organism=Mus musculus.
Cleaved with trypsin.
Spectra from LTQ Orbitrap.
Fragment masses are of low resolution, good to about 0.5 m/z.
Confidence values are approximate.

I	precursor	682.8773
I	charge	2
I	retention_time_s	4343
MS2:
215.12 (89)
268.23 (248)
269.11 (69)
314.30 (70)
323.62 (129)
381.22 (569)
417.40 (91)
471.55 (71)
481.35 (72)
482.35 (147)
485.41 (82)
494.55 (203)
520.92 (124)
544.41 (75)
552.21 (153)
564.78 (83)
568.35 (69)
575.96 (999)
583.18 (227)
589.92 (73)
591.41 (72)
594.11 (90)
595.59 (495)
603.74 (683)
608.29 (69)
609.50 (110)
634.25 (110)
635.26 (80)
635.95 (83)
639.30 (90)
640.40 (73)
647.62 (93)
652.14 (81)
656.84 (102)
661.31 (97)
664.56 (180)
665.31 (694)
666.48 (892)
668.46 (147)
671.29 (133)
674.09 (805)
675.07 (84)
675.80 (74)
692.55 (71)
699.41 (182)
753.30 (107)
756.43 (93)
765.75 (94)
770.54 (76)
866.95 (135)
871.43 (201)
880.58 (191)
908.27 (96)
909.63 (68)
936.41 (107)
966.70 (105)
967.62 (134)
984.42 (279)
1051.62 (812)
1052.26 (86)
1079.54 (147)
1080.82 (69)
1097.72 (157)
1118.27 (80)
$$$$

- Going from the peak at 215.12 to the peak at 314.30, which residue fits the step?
  The residue mass of valine (V) is 99.07, which matches the gap of 99.18.

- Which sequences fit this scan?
  DVVGNDVATILSR[Label:13C(6)]
Chance of being right: 99%
Other contenders: n/a

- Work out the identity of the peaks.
  m/z 575.96: y11^2
m/z 666.48: y6
m/z 1051.62: y10
m/z 674.09: precursor-H2O^2
m/z 381.22: y3
m/z 595.59: y5
m/z 984.42: b10
m/z 268.23: y2
m/z 871.43: b9
m/z 880.58: y8
m/z 699.41: b7
m/z 1097.72: b11
m/z 1079.54: b11-H2O
m/z 967.62: b10-NH3
m/z 215.12: b2
m/z 485.41: b5
m/z 770.54: b8
m/z 314.30: b3

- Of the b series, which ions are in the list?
  b2, b3, b5, b7, b8, b9, b10 and b11.

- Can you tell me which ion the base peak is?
  That peak, m/z 575.96, is y11^2: the last 11 residues (VGNDVATILSR), charge 2+.

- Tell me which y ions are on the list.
  y2, y3, y5, y6, y8, y10 and y11.

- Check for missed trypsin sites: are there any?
  No.